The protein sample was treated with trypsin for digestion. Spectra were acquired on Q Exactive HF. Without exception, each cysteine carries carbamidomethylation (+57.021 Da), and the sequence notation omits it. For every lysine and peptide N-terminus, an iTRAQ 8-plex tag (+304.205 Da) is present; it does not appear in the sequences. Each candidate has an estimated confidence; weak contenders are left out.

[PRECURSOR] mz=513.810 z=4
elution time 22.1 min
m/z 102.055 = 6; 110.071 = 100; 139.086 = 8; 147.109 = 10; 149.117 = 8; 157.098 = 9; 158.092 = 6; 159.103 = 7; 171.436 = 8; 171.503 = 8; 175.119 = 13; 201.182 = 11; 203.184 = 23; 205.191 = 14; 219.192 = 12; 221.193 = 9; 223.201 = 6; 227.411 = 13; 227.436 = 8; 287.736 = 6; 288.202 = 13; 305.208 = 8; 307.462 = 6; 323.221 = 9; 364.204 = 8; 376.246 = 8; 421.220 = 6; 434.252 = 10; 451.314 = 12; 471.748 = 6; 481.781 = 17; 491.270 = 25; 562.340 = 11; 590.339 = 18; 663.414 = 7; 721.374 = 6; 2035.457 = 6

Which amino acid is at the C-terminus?
Lysine (K).

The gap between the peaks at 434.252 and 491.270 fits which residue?
The observed gap, 57.018, agrees with the residue mass of glycine (G), 57.021.

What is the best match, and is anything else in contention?
1. EGVHGGTLNKK | 0.99

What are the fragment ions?
mz,ion
102.055,immonium E
110.071,immonium H
305.208,tag ion
364.204,b4++
421.220,b6++
434.252,b1+
451.314,y1+
471.748,b7++
491.270,b2+
562.340,a3+
590.339,b3+
663.414,y7++

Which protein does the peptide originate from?
Profilin (A0A8C2N9B5), residues 68 to 78.

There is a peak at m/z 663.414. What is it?
You are looking at y7++ at m/z 663.414, which corresponds to the last 7 residues (GGTLNKK), charge 2+.